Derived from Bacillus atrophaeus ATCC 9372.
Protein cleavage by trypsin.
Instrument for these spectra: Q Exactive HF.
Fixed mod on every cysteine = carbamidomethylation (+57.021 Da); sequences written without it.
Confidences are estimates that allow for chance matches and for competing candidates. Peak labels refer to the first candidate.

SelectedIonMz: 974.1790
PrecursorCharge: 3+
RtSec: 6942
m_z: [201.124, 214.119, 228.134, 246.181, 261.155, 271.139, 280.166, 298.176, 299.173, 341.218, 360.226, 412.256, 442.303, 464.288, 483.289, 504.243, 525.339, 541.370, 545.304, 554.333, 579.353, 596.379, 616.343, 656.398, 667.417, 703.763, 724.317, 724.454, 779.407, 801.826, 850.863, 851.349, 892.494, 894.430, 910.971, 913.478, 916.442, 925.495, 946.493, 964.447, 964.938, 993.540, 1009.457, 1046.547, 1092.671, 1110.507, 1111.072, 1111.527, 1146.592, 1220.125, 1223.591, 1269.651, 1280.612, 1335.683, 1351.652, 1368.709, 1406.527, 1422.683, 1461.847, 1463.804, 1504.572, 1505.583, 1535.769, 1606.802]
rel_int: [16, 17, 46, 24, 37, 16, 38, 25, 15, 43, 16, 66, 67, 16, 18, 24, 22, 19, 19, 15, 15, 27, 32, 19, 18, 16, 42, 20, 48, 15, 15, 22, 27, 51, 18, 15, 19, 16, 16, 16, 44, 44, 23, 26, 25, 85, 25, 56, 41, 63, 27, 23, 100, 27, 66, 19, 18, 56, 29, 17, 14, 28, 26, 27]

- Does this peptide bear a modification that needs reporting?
  No modifications to list.

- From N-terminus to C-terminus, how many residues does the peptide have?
  27 residues in total.

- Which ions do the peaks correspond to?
  y2 +NK at 261.155, y3 +V at 360.226, y5 +NA at 545.304, y6 +A at 616.343, y7 +Y at 779.407, y8 +L at 892.494, y9 +T at 993.540, y12 +DNL at 1335.683, y13 +K at 1463.804, y16^2 +GNW at 910.971, y17^2 +A at 946.493, y19^2 +SL at 1046.547, y20^2 +E at 1111.072, y21^2 +A at 1146.592, y22^2 +F at 1220.125, y23^2 +V at 1269.651, y25^2 +PT at 1368.709, b5-18 at 464.288, internal-PTV-18 at 280.166, internal-PTV at 298.176

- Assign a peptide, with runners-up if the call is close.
  IAPTVFAESLAGNWKDNLTLYANAVNK
Assignment confidence: 99%